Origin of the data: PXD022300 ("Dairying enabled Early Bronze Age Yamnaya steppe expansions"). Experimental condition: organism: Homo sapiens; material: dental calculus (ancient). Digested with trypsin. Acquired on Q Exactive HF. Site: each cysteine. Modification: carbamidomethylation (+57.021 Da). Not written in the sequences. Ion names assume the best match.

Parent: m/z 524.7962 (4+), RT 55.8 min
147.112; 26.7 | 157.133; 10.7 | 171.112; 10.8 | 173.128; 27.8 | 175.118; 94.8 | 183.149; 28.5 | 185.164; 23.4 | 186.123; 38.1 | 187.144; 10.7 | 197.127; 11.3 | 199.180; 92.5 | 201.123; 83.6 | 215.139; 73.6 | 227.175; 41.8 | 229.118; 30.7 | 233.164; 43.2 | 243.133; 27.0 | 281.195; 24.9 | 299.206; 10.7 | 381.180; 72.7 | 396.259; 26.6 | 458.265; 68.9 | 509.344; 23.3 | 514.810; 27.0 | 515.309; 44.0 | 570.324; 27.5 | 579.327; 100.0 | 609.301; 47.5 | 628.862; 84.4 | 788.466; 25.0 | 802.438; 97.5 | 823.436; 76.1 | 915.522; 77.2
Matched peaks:
ion	m/z
y1 +K	147.112
y7	802.438
y8 +L	915.522
y8^2	458.265
y9^2 +I	514.810
y10^2 +E	579.327
y11^2 +V	628.862
b2 +GK	186.123
b3 +L	299.206
b4 +P	396.259
b5 +L	509.344
y10-H2O^2	570.324
b3-H2O	281.195
internal LG	171.112
internal IL-CO	199.180
internal LN[+0.9840]-CO	201.123
internal EI-CO	215.139
internal IL	227.175
internal LN[+0.9840]	229.118
internal EI	243.133
Best candidate: GKLPLN[+0.9840]SEVEILGIREAQ[+0.9840]K, probability 45% / GKLPIN[+0.9840]SEVEILGIREAQ[+0.9840]K, probability 45% / GKLPLNSEVEILGIREAQ[+0.9840]K with an M+1 precursor, probability 5%